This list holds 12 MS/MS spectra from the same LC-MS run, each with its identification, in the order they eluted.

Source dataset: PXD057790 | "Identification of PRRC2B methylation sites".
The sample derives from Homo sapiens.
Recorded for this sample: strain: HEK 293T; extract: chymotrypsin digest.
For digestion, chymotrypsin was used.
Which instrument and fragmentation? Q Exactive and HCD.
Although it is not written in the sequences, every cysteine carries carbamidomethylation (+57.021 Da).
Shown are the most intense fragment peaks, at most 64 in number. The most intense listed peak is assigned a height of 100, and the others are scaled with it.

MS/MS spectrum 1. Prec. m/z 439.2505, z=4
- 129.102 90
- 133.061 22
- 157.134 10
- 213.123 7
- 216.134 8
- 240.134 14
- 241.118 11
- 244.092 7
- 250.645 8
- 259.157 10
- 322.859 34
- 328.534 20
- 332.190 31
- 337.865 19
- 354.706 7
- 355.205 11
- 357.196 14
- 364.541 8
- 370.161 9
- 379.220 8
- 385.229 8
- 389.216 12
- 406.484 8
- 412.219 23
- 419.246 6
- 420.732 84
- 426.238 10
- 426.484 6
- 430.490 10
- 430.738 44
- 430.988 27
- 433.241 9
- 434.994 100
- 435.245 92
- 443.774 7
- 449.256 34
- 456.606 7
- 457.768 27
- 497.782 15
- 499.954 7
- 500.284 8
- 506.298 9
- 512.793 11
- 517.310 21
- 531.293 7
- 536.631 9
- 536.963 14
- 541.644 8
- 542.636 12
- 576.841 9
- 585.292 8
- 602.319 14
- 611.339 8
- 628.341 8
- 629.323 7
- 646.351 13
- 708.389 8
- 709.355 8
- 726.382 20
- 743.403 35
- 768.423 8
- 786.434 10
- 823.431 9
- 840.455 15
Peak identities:
- 133.061: y1
- 389.216: y3
- 517.310: y4
- 259.157: y4(2+)
- 646.351: y5
- 743.403: y6
- 840.455: y7
- 420.732: y7(2+)
- 512.793: y9(2+)
- 576.841: y10(2+)
- 456.606: y12(3+)
- 542.636: y14(3+)
- 602.319: b5
- 457.768: b8(2+)
- 506.298: b9(2+)
- 337.865: b9(3+)
- 244.092: y2-NH3
- 500.284: y4-NH3
- 250.645: y4-NH3(2+)
- 628.341: y5-H2O
- 629.323: y5-NH3
- 726.382: y6-NH3
- 823.431: y7-NH3
- 412.219: y7-NH3(2+)
- 240.134: b2-H2O
- 241.118: b2-NH3
- 370.161: b3-NH3
- 585.292: b5-NH3
- 357.196: b6-NH3(2+)
- 449.256: b8-NH3(2+)
- 497.782: b9-NH3(2+)
- 434.994: precursor-NH3(4+)
- 216.134: internal SK
- 435.245: precursor-NH3(4+) iso1
Candidate sequences:
1. KEESKKALPPEKKQN, 99%
Bond coverage: 10 of 14
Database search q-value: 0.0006
Protein match: Heterogeneous nuclear ribonucleoprotein U (HNRNPU, Q00839)
Residues whose order the peaks leave open: S4-K5, A7-L8, K13-Q14

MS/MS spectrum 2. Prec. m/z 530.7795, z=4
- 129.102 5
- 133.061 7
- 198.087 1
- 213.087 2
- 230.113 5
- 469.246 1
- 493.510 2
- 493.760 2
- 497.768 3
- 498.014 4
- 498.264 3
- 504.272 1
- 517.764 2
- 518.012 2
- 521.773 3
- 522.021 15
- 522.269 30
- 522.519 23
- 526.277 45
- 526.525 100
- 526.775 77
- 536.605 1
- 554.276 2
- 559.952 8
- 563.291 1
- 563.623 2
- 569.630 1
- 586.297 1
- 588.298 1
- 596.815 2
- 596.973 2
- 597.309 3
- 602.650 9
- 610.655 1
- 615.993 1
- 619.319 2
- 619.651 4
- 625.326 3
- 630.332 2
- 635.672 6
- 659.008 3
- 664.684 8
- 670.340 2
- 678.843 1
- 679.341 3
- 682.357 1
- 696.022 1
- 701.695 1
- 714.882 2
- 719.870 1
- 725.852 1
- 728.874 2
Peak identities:
- 133.061: y1
- 230.113: y2
- 682.357: y6
- 596.815: y11(2+)
- 725.852: y13(2+)
- 559.952: y15(3+)
- 602.650: y16(3+)
- 635.672: y17(3+)
- 664.684: y18(3+)
- 719.870: b13(2+)
- 213.087: y2-NH3
- 588.298: y11-NH3(2+)
- 198.087: b2-H2O
- 526.277: precursor-H2O(4+)
- 526.525: precursor-NH3(4+)
- 526.775: precursor-NH3(4+) iso1
Candidate sequences:
1. QSVKAREEGRAPEQRPAPN, 99%
Bond coverage: 9 of 18
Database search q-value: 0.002
Protein match: Parafibromin (CDC73, Q6P1J9)
Residues whose order the peaks leave open: A5-R6, G9-E13, Q14-A17

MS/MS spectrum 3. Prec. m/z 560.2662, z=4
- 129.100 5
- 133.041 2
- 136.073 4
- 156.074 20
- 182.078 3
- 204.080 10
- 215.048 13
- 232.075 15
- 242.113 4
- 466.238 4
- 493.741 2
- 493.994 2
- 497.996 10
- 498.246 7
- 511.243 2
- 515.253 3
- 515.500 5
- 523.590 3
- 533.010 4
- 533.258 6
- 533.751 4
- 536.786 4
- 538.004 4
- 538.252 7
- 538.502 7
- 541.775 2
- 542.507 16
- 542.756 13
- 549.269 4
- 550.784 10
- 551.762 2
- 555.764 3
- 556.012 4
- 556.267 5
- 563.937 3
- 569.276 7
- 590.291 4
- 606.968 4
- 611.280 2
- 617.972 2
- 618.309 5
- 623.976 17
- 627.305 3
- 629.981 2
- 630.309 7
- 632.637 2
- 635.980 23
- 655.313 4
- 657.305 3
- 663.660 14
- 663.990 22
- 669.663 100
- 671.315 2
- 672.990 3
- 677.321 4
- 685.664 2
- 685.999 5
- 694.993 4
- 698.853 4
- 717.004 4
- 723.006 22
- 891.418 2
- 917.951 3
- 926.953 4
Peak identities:
- 156.074: y1
- 698.853: y11(2+)
- 466.238: y11(3+)
- 523.590: y13(3+)
- 569.276: y14(3+)
- 606.968: y15(3+)
- 635.980: y16(3+)
- 669.663: y17(3+)
- 723.006: y18(3+)
- 542.507: y18(4+)
- 232.075: b2
- 657.305: b17(3+)
- 694.993: b18(3+)
- 204.080: a2
- 555.764: precursor-H2O(4+)
- 556.012: precursor-NH3(4+)
- 542.756: y18(4+) iso1
- 556.267: precursor-NH3(4+) iso1
Candidate sequences:
1. ACTSIHGDRSQRDREEALH, 99%
Bond coverage: 9 of 18
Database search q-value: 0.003
Residues whose order the peaks leave open: G7-D8, R9-A17

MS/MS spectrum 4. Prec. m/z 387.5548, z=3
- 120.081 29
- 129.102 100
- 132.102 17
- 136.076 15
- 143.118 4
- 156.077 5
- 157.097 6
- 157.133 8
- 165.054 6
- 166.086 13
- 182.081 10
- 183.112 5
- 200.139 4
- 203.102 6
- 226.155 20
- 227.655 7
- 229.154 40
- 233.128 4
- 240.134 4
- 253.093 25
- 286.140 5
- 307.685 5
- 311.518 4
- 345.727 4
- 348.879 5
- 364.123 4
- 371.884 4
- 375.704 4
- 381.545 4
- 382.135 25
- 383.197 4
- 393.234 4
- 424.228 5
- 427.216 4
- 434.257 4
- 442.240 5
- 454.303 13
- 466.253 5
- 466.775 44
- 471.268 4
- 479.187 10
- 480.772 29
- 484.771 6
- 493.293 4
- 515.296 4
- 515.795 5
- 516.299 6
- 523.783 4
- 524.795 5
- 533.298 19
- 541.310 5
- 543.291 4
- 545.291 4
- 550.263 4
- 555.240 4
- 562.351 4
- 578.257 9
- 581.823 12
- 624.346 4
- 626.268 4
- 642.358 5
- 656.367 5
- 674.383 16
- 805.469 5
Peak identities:
- 132.102: y1
- 229.154: y2
- 454.303: y4
- 227.655: y4(2+)
- 348.879: y9(3+)
- 253.093: b2
- 382.135: b3
- 479.187: b4
- 578.257: b5
- 466.253: b8(2+)
- 364.123: b3-H2O
- 550.263: a5
- 381.545: precursor-NH3(3+)
Candidate sequences:
1. DHEPVKPKPL picked at isotope +1, 99%
Bond coverage: 8 of 9
Protein match: Prolyl 3-hydroxylase 3 (P3H3, Q8IVL6)
Residues whose order the peaks leave open: P7-K8

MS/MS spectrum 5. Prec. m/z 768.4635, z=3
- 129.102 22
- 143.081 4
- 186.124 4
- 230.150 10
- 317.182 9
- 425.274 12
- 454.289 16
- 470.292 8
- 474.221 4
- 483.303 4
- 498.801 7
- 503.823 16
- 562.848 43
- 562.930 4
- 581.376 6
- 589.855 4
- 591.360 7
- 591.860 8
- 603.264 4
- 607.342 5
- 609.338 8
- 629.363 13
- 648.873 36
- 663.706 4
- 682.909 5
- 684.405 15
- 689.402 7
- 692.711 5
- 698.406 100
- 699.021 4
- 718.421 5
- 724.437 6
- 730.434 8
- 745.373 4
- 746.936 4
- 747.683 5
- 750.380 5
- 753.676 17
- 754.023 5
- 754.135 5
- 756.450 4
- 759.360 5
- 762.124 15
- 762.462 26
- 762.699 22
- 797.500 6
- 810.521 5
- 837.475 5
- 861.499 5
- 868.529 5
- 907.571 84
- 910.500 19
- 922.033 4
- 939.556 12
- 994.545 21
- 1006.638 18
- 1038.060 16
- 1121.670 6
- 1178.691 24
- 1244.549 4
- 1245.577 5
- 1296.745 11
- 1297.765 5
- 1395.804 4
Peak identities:
- 425.274: y4
- 581.376: y5
- 810.521: y7
- 907.571: y8
- 454.289: y8(2+)
- 1006.638: y9
- 503.823: y9(2+)
- 1121.670: y10
- 1178.691: y11
- 589.855: y11(2+)
- 730.434: y21(3+)
- 797.500: b7
- 868.529: b8
- 470.292: b9(2+)
- 498.801: b10(2+)
- 562.848: b11(2+)
- 591.360: b12(2+)
- 1296.745: b13
- 648.873: b13(2+)
- 1395.804: b14
- 698.406: b14(2+)
- 746.936: b15(2+)
- 861.499: b17(2+)
- 689.402: b14-H2O(2+)
- 762.124: precursor-H2O(3+)
- 762.462: precursor-NH3(3+)
- 143.081: internal AA
- 186.124: internal GK
- 230.150: internal TK
- 483.303: internal PTKR
- 591.860: b12(2+) iso1
Candidate sequences:
1. LARAEKKAAGKGDVPTKRPPVL picked at isotope +1, 99%
Bond coverage: 12 of 21
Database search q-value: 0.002
Protein match: Large ribosomal subunit protein eL8 (RPL7A, P62424)
Residues whose order the peaks leave open: A2-K7, T16-K17, P19-L22

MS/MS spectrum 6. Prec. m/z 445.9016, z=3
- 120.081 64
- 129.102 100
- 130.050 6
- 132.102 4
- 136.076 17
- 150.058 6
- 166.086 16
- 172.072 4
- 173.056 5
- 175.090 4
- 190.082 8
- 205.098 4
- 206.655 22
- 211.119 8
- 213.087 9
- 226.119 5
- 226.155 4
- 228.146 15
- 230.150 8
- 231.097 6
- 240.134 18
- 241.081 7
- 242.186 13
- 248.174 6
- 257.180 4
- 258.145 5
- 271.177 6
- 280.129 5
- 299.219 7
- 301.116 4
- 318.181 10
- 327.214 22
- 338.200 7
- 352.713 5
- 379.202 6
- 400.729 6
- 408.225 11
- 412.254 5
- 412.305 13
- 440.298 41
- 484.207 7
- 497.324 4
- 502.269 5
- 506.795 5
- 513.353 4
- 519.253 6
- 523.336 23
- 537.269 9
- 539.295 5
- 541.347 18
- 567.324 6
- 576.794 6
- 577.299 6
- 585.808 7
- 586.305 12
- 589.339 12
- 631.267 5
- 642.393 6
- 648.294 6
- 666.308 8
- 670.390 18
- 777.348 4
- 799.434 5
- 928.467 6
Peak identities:
- 166.086: y1
- 280.129: y2
- 408.225: y3
- 537.269: y4
- 666.308: y5
- 228.146: b2
- 327.214: b3
- 440.298: b4
- 541.347: b5
- 271.177: b5(2+)
- 670.390: b6
- 799.434: b7
- 928.467: b8
- 585.808: b10(2+)
- 519.253: y4-H2O
- 648.294: y5-H2O
- 777.348: y6-H2O
- 211.119: b2-NH3
- 523.336: b5-H2O
- 577.299: b10-NH3(2+)
- 299.219: a3
- 412.305: a4
- 513.353: a5
- 642.393: a6
- 213.087: internal TE-H2O
- 230.150: internal EK-CO
- 231.097: internal TE
- 240.134: internal EK-H2O
- 258.145: internal EK
- 120.081: imm. F
Candidate sequences:
1. ARVITEEEKNF, 99%
Bond coverage: 9 of 10
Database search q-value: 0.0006
Protein match: Large ribosomal subunit protein eL13 (RPL13, P26373)
Residues whose order the peaks leave open: A1-R2

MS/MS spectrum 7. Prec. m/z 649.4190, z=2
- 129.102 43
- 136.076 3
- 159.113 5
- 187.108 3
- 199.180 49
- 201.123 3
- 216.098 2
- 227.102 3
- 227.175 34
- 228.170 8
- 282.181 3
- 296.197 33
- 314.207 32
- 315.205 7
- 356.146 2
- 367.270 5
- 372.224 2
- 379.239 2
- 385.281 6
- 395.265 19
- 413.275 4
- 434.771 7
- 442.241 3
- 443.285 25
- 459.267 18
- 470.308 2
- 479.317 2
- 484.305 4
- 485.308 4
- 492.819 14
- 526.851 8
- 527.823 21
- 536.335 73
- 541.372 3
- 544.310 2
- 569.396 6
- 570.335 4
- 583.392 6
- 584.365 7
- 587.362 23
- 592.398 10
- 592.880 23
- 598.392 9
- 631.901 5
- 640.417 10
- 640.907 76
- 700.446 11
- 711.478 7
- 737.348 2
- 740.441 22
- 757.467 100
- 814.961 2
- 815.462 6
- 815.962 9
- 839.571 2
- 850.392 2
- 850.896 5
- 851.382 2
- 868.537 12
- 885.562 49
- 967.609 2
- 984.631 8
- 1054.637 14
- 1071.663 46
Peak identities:
- 459.267: y4
- 587.362: y5
- 700.446: y6
- 757.467: y7
- 379.239: y7(2+)
- 885.562: y8
- 443.285: y8(2+)
- 984.631: y9
- 492.819: y9(2+)
- 1071.663: y10
- 536.335: y10(2+)
- 592.880: y11(2+)
- 227.175: b2
- 314.207: b3
- 413.275: b4
- 541.372: b5
- 598.392: b6
- 711.478: b7
- 839.571: b8
- 526.851: b10(2+)
- 583.392: b11(2+)
- 442.241: y4-NH3
- 570.335: y5-NH3
- 740.441: y7-NH3
- 868.537: y8-NH3
- 434.771: y8-NH3(2+)
- 967.609: y9-NH3
- 484.305: y9-NH3(2+)
- 1054.637: y10-NH3
- 527.823: y10-NH3(2+)
- 584.365: y11-NH3(2+)
- 296.197: b3-H2O
- 395.265: b4-H2O
- 199.180: a2
- 385.281: a4
- 640.417: precursor-H2O(2+)
- 640.907: precursor-NH3(2+)
- 159.113: internal SV-CO
- 187.108: internal SV
- 201.123: internal IS
- 228.170: internal VK
- 315.205: internal SVK
- 372.224: internal SVKG
Candidate sequences:
1. IISVKGIKGRLN, 99%
Bond coverage: 10 of 11
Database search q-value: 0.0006
Protein match: Large ribosomal subunit protein uL14 (RPL23, P62829)
Residues whose order the peaks leave open: G9-R10

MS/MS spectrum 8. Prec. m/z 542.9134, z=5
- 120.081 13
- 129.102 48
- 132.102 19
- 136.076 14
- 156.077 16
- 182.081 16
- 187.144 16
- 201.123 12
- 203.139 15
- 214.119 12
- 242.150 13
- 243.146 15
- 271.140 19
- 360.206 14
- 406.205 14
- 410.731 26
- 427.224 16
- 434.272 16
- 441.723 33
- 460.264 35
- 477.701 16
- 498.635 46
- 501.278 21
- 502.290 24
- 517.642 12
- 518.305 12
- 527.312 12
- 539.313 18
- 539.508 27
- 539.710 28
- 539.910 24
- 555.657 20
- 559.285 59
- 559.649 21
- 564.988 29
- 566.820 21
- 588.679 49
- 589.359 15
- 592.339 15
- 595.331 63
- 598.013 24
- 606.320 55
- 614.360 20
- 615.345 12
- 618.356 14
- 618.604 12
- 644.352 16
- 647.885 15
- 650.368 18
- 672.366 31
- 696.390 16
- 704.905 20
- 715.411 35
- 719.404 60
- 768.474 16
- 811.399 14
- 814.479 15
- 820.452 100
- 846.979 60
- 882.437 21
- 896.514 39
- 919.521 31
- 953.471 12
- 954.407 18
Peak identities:
- 606.320: y5
- 719.404: y6
- 360.206: y6(2+)
- 820.452: y7
- 410.731: y7(2+)
- 919.521: y8
- 460.264: y8(2+)
- 566.820: y11(2+)
- 595.331: y12(2+)
- 242.150: b2
- 768.474: b6
- 434.272: b7(2+)
- 647.885: b12(2+)
- 704.905: b13(2+)
- 846.979: b17(2+)
- 564.988: b17(3+)
- 896.514: b18(2+)
- 598.013: b18(3+)
- 696.390: b13-NH3(2+)
- 539.313: precursor-H2O(5+)
- 539.508: precursor-NH3(5+)
- 201.123: internal VT
- 214.119: internal VN
- 271.140: internal VNG
- 501.278: internal ERSK
- 539.710: precursor-NH3(5+) iso1
- 539.910: precursor-NH3(5+) iso2
Candidate sequences:
1. LQERIKVNGKAGNLGGGVVTIERSKS, 90%
Bond coverage: 12 of 25
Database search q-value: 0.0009
Protein match: Large ribosomal subunit protein eL22 (RPL22, P35268)
Residues whose order the peaks leave open: L1-Q2, E3-K6, N8-G12, E22-S26

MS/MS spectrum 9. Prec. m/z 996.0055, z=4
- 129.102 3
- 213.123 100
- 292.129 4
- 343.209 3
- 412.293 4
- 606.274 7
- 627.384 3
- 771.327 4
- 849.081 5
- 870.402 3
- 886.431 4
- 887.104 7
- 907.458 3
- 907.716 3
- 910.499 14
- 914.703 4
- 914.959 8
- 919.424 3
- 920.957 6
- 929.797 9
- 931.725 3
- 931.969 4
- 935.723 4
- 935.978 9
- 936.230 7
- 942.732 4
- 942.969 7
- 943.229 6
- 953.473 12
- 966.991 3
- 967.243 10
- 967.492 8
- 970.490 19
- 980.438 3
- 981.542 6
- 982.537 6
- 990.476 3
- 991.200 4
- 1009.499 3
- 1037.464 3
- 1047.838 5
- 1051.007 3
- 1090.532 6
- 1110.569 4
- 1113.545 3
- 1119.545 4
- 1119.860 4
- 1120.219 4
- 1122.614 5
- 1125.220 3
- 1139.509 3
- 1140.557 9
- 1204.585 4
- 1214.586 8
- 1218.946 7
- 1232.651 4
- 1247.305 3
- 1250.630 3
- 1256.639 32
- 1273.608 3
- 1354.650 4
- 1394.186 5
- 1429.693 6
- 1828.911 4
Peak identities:
- 213.123: y2
- 1122.614: y11
- 343.209: b3
- 982.537: b9
- 1354.650: b12
- 920.957: b16(2+)
- 970.490: b17(2+)
- 1140.557: b20(2+)
- 1204.585: b21(2+)
- 849.081: b22(3+)
- 1394.186: b24(2+)
- 929.797: b24(3+)
- 1429.693: b25(2+)
- 953.473: b25(3+)
- 1009.499: b27(3+)
- 1047.838: b28(3+)
- 1090.532: b29(3+)
- 1119.545: b30(3+)
- 1218.946: b33(3+)
- 1256.639: b34(3+)
- 412.293: internal KGLL
Candidate sequences:
1. SVRPQTALEENETQKEVPQDQHLEAPADQSKGLLPP picked at isotope +1, 90%
Bond coverage: 16 of 35
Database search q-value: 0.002
Protein match: Small ribosomal subunit protein mS23 (MRPS23, Q9Y3D9)
Residues whose order the peaks leave open: S1-R3, P4-E9, E10-E12, T13-E16, P18-D20, L23-E24, P26-A27, K31-L33

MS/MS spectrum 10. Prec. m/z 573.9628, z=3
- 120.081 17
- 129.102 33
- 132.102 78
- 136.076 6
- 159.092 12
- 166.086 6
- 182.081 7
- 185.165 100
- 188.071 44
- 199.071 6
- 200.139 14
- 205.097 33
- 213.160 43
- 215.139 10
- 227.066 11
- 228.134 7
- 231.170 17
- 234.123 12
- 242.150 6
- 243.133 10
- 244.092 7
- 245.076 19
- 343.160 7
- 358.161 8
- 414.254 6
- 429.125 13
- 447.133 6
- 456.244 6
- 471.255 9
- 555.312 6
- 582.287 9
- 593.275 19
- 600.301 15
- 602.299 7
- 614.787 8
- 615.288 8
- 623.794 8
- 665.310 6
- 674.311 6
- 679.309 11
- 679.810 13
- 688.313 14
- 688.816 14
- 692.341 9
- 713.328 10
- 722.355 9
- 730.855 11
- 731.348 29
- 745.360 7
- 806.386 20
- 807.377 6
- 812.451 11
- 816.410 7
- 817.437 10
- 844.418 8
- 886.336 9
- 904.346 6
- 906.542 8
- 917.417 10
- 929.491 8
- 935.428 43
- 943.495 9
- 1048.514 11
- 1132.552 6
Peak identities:
- 132.102: y1
- 231.170: y2
- 245.076: b2
- 447.133: b4
- 688.313: b6
- 816.410: b7
- 623.794: b11(2+)
- 213.160: y2-H2O
- 227.066: b2-H2O
- 429.125: b4-H2O
- 614.787: b11-H2O(2+)
- 679.309: b12-H2O(2+)
- 358.161: internal IDE
- 615.288: b11-H2O(2+) iso1
- 679.810: b12-H2O(2+) iso1
Candidate sequences:
1. EDSDLKKSDIDEIVL picked at isotope +1, 99%
Bond coverage: 7 of 14
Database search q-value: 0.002
Protein match: Endoplasmic reticulum chaperone BiP (HSPA5, P11021)
Residues whose order the peaks leave open: E1-D2, S3-D4, L5-K6, S8-D11, E12-I13

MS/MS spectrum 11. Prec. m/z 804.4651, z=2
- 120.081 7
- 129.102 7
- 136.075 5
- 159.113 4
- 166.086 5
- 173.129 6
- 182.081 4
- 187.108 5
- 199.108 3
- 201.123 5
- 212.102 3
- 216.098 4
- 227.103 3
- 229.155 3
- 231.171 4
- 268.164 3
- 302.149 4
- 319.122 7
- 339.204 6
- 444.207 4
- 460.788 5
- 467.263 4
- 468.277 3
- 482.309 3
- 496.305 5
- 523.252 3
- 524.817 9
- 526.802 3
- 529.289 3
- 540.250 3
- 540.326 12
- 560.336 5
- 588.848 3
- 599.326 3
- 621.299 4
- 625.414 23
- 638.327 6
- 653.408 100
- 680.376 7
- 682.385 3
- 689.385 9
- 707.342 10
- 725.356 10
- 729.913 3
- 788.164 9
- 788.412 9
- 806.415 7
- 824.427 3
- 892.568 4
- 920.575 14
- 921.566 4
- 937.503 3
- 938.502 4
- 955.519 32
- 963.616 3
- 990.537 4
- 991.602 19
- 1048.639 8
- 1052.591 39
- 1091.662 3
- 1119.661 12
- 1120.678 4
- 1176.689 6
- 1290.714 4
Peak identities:
- 231.171: y2
- 955.519: y11
- 540.326: b6
- 653.408: b7
- 920.575: b10
- 460.788: b10(2+)
- 991.602: b11
- 496.305: b11(2+)
- 1048.639: b12
- 524.817: b12(2+)
- 1119.661: b13
- 560.336: b13(2+)
- 1176.689: b14
- 588.848: b14(2+)
- 1290.714: b15
- 689.385: b16(2+)
- 937.503: y11-H2O
- 938.502: y11-NH3
- 680.376: b16-H2O(2+)
- 729.913: b17-H2O(2+)
- 625.414: a7
- 892.568: a10
- 963.616: a11
- 1091.662: a13
- 159.113: internal SV-CO
- 187.108: internal SV
- 268.164: internal IPG
- 339.204: internal AIPG
- 467.263: internal PGLAGA
Candidate sequences:
1. AAGRIAIPGLAGAGNSVL, 99%
Bond coverage: 9 of 17
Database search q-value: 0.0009
Protein match: Polypyrimidine tract-binding protein 1 (PTBP1, P26599)
Residues whose order the peaks leave open: A1-A6, P8-L10, V17-L18

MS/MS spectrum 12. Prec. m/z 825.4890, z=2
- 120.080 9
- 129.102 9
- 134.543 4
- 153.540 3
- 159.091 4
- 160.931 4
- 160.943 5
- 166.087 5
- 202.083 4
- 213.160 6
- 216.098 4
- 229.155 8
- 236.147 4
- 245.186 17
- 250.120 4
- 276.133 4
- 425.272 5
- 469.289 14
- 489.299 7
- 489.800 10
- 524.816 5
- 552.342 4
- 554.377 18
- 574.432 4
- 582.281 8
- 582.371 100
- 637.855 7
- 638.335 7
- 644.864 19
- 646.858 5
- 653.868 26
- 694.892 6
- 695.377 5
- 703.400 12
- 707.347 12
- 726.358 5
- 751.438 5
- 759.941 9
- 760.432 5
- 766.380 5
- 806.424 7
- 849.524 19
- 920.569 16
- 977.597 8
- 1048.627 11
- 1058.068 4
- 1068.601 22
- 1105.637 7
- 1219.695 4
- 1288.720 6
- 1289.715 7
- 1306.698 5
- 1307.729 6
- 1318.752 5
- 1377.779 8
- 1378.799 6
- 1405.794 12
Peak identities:
- 245.186: y2
- 1068.601: y12
- 469.289: b5
- 582.371: b6
- 849.524: b9
- 425.272: b9(2+)
- 920.569: b10
- 977.597: b11
- 489.299: b11(2+)
- 1048.627: b12
- 524.816: b12(2+)
- 1105.637: b13
- 1219.695: b14
- 653.868: b15(2+)
- 1405.794: b16
- 703.400: b16(2+)
- 759.941: b17(2+)
- 1288.720: b15-H2O
- 1289.715: b15-NH3
- 644.864: b15-H2O(2+)
- 694.892: b16-NH3(2+)
- 751.438: b17-NH3(2+)
- 554.377: a6
- 202.083: internal NS
- 213.160: internal VL
Candidate sequences:
1. AGRIAIPGLAGAGNSVLL, 99%
Bond coverage: 11 of 17
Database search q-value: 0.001
Protein match: Polypyrimidine tract-binding protein 1 (PTBP1, P26599)
Residues whose order the peaks leave open: A1-A5, P7-L9